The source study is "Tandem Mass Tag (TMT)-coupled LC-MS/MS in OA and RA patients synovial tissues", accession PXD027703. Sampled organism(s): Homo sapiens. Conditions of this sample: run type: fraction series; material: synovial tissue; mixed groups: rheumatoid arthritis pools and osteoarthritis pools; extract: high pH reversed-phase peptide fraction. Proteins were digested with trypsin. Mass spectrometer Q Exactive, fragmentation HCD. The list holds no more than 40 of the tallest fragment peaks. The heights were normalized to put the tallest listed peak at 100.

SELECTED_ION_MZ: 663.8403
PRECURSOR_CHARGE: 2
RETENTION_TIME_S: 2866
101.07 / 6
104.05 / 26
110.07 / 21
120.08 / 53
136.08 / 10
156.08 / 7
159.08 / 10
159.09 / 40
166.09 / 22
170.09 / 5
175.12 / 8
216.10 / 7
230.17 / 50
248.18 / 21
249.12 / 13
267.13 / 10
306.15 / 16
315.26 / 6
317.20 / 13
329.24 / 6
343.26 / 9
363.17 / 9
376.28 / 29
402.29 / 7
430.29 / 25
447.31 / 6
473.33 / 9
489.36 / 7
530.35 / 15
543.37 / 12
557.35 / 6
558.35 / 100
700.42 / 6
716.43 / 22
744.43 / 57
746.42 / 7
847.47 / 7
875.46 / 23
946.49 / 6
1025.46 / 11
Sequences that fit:
1) [TMT6plex]-SLQWMAGGTF (very strong, 99%)
Mods: a TMT 6/10/11-plex tag on the N-terminus
Mass error: +1.5 ppm
Share of listed intensity explained: 74%
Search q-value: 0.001
Protein match: Collagen alpha-1(VI) chain (COL6A1, P12109)
Organism: Homo sapiens
Measured neutral mass: 1325.666 Da
Peptide ends: one end was not made by the enzyme
Fragment ions: immonium Q = 101.07, immonium M = 104.05, immonium F = 120.08, internal-GT = 159.08, immonium W = 159.09, y1 = 166.09, internal-GGT = 216.10, cleaved tag = 230.17, y2-H2O = 249.12, y2 = 267.13, y3-H2O = 306.15, b1 = 317.20, y4-H2O = 363.17, a2 = 402.29, b2 = 430.29, a3 = 530.35, b3 = 558.35, a4 = 716.43, b4 = 744.43, a5 = 847.47, b5 = 875.46